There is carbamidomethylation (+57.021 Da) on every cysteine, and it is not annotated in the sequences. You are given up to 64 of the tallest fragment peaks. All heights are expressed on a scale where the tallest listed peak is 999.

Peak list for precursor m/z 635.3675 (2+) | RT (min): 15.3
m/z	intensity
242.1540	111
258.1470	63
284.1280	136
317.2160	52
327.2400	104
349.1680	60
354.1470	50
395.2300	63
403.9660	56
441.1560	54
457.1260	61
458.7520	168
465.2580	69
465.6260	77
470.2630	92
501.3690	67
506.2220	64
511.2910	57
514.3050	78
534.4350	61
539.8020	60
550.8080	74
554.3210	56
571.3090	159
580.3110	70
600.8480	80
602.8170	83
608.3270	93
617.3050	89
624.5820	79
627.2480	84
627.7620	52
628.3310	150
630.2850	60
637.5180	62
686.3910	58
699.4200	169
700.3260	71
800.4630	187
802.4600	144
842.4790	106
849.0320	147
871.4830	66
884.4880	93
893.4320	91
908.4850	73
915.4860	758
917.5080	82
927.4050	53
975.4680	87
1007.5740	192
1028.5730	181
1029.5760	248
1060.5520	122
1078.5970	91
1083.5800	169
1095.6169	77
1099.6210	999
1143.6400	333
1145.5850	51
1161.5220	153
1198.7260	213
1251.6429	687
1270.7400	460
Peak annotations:
m/z 514.3050: y4
m/z 699.4200: y6
m/z 800.4630: y7
m/z 915.4860: y8
m/z 1028.5730: y9
m/z 1099.6210: y10
m/z 242.1540: b3
m/z 470.2630: b5
m/z 571.3090: b6
m/z 1095.6169: b11
m/z 1078.5970: b11-NH3
m/z 539.8020: b11-NH3++
m/z 284.1280: int GPE
Potential peptides:
1. AVALDTKGPEIR - 0.90
Monoisotopic mass: 1268.7089 Da
Matched intensity: 35%
Cleavages seen: 7 of 11
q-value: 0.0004
Protein: Pyruvate kinase PKM (PKM, P14618)
Residues: 109-120
Species: Homo sapiens
Neutral mass: 1268.720 Da
Residues whose order the peaks leave open: A1-V2, K7-G8, P9-I11

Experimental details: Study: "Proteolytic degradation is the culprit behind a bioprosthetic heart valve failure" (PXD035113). The sample originates from Homo sapiens. Proteins were subjected to digestion with trypsin. Instrument used: maXis.